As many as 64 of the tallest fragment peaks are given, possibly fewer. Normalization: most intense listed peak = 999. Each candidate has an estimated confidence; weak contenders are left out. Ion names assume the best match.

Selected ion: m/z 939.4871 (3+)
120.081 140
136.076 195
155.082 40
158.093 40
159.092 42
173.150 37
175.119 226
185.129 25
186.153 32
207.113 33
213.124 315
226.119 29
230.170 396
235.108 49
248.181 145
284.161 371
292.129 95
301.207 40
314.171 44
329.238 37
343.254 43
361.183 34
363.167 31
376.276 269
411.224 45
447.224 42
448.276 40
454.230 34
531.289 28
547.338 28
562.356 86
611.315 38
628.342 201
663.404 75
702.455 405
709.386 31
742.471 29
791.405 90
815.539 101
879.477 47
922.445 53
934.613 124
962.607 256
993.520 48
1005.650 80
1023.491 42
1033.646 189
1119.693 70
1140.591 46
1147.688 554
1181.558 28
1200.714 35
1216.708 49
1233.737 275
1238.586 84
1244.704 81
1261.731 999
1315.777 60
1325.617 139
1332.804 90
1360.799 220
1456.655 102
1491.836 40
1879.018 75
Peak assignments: 175.119 -> y1 | 361.183 -> y3 | 531.289 -> y5 | 628.342 -> y6 | 791.405 -> y7 | 922.445 -> y8 | 1023.491 -> y9 | 1181.558 -> y11 | 1238.586 -> y12 | 1325.617 -> y13 | 1456.655 -> y14 | 702.455 -> b2 | 815.539 -> b3 | 962.607 -> b4 | 1033.646 -> b5 | 1147.688 -> b6 | 1261.731 -> b7 | 1360.799 -> b8 | 1491.836 -> b9 | 158.093 -> y1-17 | 611.315 -> y6-17 | 1244.704 -> b7-17 | 934.613 -> a4 | 1005.650 -> a5 | 1119.693 -> a6 | 1233.737 -> a7 | 1332.804 -> a8 | 155.082 -> int(PG) | 185.129 -> int(IA) | 447.224 -> int(DLFA) | 454.230 -> int(PGIAD) | 120.081 -> imm. F | 136.076 -> imm. Y | 230.170 -> cleaved tag
Top candidate: (+229.16)-K(+229.16)DLFANNVMSGGTTMYPGIADR (firm, 99%)
Explained intensity: 70%; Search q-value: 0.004; Observed mass: 2815.439 Da

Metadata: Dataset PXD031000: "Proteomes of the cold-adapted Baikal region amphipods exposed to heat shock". Sample details: organism: Gammarus lacustris; material: whole body; mixed conditions: heat shock (24.6 °C, 24 h), control 6 °C before and after exposition, pooled reference. Cleaved with trypsin. Acquired on Q Exactive. Peaks come from MaxQuant's processed lists, in which most multiply charged fragments are given as 1+.